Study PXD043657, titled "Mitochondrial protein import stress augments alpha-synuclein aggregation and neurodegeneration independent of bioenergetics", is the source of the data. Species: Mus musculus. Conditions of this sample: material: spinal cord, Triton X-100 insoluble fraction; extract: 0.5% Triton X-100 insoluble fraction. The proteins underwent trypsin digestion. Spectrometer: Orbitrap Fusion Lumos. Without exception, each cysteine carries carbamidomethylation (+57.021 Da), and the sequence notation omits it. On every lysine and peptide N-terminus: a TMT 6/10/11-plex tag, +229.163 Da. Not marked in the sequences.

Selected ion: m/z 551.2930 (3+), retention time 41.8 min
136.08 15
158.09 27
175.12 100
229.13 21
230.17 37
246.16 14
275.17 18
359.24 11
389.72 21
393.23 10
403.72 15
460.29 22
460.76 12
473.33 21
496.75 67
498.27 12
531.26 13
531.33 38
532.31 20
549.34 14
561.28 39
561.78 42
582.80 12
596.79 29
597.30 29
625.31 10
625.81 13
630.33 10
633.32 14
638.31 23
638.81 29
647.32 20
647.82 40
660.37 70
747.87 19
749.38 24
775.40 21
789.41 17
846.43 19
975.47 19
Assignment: YRQEADEATLAR
Conf.: near certain
Mods: only the fixed ones; Calculated monoisotopic mass: 1650.8528 Da; Mass error: +2.6 ppm; Backbone bonds with an ion: 11 of 11; Protein: Glial fibrillary acidic protein (Gfap, P03995); Organism: Mus musculus; Observed mass: 1650.857 Da; Stretches of unproven order: none
Peak assignments: imm(Y) at 136.08, y1-NH3 at 158.09, y1 at 175.12, y2-NH3 at 229.13, tag ion at 230.17, y2 at 246.16, b2²⁺ at 275.17, y3 at 359.24, b1 at 393.23, b4²⁺ at 403.72, y4 at 460.29, b6²⁺ at 496.75, y5 at 531.33, b2-NH3 at 532.31, b2 at 549.34, b7²⁺ at 561.28, b7²⁺+i at 561.78, b8²⁺ at 596.79, b8²⁺+i at 597.30, b9-H2O²⁺ at 638.31, b9-H2O²⁺+i at 638.81, b9²⁺ at 647.32, y6 at 660.37, y7 at 775.40, b4-NH3 at 789.41, y8 at 846.43, y9 at 975.47